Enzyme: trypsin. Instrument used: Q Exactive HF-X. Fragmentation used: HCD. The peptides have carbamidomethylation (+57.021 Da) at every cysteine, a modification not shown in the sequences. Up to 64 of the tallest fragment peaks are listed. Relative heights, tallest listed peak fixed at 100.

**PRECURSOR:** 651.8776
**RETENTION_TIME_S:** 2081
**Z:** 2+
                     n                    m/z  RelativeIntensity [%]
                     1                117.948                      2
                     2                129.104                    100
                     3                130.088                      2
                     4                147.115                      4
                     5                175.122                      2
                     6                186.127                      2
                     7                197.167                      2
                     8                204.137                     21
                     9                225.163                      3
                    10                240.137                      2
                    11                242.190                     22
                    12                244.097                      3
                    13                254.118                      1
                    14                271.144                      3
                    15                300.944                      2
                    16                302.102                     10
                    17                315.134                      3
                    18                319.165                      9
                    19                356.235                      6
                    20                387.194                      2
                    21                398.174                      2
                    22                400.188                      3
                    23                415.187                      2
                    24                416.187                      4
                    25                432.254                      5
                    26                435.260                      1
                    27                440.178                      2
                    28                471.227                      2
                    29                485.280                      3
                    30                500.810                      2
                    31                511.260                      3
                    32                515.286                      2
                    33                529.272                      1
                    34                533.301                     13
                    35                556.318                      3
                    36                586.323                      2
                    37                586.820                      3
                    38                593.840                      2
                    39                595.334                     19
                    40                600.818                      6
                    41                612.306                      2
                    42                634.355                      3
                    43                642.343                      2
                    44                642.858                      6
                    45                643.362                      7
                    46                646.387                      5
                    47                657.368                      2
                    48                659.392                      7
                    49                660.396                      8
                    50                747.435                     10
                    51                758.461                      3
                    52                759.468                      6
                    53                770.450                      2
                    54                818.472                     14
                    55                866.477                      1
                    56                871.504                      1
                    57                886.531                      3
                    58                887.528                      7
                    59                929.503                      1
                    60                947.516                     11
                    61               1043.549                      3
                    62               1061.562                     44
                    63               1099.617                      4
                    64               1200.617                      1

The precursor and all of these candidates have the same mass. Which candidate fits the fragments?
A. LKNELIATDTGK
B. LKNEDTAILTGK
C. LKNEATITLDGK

Final answer: C, LKNEATITLDGK. Count the b and y ions that match: 10 for A, 10 for B and 18 for C.

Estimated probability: 99%
Explained peaks:
y1 147.115
y2 204.137
y3 319.165
y4 432.254
y5 533.301
y6 646.387
y7 747.435
y8 818.472
y9 947.516
y10 1061.562
y11++ 595.334
b2 242.190
b3 356.235
b4 485.280
b5 556.318
b6 657.368
b7 770.450
b8 871.504
b10 1099.617
y1-H2O 129.104
y1-NH3 130.088
y2-H2O 186.127
y5-H2O 515.286
y9-H2O 929.503
y10-H2O 1043.549
y11-H2O++ 586.323
y11-NH3++ 586.820
b2-NH3 225.163
prec-NH3++ 643.362
NE internal 244.097
NEA internal 315.134
TLDG internal 387.194
NEAT internal 416.187